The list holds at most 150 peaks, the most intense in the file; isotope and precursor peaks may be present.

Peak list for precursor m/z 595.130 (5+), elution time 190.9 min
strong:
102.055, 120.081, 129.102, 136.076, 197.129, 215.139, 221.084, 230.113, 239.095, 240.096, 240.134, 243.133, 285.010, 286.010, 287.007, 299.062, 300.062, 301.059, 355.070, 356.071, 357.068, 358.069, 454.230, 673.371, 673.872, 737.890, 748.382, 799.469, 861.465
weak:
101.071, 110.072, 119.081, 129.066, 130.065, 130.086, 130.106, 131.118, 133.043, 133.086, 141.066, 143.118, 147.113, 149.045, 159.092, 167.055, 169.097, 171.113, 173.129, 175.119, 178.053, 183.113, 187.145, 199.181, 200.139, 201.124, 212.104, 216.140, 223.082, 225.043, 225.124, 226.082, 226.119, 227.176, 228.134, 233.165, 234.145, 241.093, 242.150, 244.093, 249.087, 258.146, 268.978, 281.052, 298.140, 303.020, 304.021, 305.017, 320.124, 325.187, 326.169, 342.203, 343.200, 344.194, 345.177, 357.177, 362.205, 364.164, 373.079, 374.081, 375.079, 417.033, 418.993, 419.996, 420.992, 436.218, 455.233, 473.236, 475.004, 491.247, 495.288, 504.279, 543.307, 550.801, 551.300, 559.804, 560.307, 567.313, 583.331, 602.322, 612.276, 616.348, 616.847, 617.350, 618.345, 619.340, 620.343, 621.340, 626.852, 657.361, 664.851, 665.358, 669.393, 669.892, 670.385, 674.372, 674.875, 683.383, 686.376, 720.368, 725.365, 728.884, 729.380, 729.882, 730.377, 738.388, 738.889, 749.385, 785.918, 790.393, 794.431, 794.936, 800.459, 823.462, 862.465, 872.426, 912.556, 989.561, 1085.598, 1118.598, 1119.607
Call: ELTQIKQ(deam)KVDSLLENLEKIEKEQSK
Certainty: good
Other candidates: ELTQIKQKVDSLLENLEKIEKEQSK at M+1, speculative
A deamidated peptide is hard to tell from a heavier isotope of the unmodified one.
Mods: deamidation on Q7; Elemental formula: C129H223N33O46; Theoretical neutral mass: 2970.6125 Da
Labelled peaks, taking the likeliest candidate: [(101.071, "imm. Q"), (102.055, "a1"), (129.102, "y1-18"), (130.086, "y1-17"), (130.106, "y1-18+i"), (147.113, "y1"), (215.139, "a2"), (216.140, "a2+i"), (225.124, "b2-18"), (234.145, "y2"), (243.133, "b2"), (326.169, "b3-18"), (344.194, "y3-18"), (345.177, "y3-17"), (357.177, "internal LEN"), (362.205, "y3"), (454.230, "b4-18"), (455.233, "b4-18+i"), (473.236, "y4-18"), (491.247, "y4"), (495.288, "y8(2+)"), (550.801, "y9-18(2+)"), (551.300, "y9-18(2+)+i"), (559.804, "y9(2+)"), (560.307, "y9(2+)+i"), (567.313, "b5-18"), (616.348, "y10(2+)"), (616.847, "y10(2+)+i"), (617.350, "y10(2+)+2i"), (619.340, "y5"), (620.343, "y5+i"), (664.851, "y11-17(2+)"), (665.358, "y11-17(2+)+i"), (673.371, "y11(2+)"), (673.872, "y11(2+)+i"), (674.372, "y11(2+)+2i"), (674.875, "y11(2+)+3i"), (728.884, "y12-18(2+)"), (729.380, "y12-17(2+)"), (729.882, "y12-17(2+)+i"), (730.377, "y12-17(2+)+2i"), (737.890, "y12(2+)"), (738.388, "y12(2+)+i"), (738.889, "y12(2+)+2i"), (748.382, "y6"), (749.385, "y6+i"), (785.918, "y13-17(2+)"), (794.431, "y13(2+)"), (794.936, "y13(2+)+i"), (861.465, "y7"), (862.465, "y7+i"), (989.561, "y8"), (1118.598, "y9"), (1119.607, "y9+i")]

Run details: Origin (species): Homo sapiens. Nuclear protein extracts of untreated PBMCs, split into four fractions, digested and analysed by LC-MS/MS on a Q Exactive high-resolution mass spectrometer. Sample details: material: peripheral blood mononuclear cells; treatment: untreated control; extract: nuclear proteins; method: Q Exactive LC-MS/MS. Which fragmentation method? HCD.